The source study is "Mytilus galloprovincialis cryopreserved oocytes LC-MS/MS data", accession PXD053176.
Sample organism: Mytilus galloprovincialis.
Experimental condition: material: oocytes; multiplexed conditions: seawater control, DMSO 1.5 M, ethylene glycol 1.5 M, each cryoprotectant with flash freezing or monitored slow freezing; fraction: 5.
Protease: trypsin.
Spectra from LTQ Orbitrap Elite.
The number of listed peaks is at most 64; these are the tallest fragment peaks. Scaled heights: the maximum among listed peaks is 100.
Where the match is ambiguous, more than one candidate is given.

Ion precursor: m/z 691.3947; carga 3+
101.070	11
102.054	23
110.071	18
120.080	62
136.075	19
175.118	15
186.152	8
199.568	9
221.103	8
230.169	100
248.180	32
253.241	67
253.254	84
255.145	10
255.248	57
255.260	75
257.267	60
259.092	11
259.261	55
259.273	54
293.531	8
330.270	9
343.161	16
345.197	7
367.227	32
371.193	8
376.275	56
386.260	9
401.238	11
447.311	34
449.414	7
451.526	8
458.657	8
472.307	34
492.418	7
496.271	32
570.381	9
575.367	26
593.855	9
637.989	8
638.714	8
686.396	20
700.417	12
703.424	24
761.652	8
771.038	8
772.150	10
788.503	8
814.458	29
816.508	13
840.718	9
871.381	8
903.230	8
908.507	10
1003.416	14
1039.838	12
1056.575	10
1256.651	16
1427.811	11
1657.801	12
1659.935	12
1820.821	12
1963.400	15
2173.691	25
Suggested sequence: NK[TMT6plex]LNDLEEALQQAK[TMT6plex], 0.98
Chemical formula: C84[13C]8H156N22[15N]2O29
Monoisotopic mass: 2071.1679 Da
Intensity explained: 28%
Bond coverage: 8 of 13
From protein: Keratin, type II cytoskeletal 2 epidermal (KRT2, P35908)
Residues: 440-453
Order not shown by the fragments: N1-K2, L3-D5, L6-E7, E8-A9
Peak assignments: y1 = 376.275, y2 = 447.311, y3 = 575.367, y4 = 703.424, y5 = 816.508, b2 = 472.307, b5 = 814.458, b7 = 1056.575, b9 = 1256.651, y4-NH3 = 686.396, imm Q = 101.070, imm E = 102.054, intact tag = 230.169